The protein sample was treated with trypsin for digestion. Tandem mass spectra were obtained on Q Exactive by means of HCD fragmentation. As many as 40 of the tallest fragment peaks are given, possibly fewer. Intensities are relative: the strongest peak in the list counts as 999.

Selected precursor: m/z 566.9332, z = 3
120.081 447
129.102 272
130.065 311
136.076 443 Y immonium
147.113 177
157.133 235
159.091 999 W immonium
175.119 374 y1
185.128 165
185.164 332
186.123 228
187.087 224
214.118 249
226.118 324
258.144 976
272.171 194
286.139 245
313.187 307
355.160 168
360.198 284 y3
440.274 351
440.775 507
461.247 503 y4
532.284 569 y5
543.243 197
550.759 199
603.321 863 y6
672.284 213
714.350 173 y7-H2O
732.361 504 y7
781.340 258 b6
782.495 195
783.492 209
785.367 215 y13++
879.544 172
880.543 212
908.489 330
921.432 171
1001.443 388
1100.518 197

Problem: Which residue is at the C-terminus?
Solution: R (arginine).

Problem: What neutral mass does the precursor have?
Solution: That works out to 1697.778 Da: (m/z − 1.00728) × 3.

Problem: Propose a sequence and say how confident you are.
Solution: EM[Oxidation]IYDLWEAATGQR, 99%

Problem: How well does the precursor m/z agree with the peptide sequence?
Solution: The mass error is +3.4 ppm, as the calculated m/z is 566.9313.

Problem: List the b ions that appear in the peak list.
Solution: b6.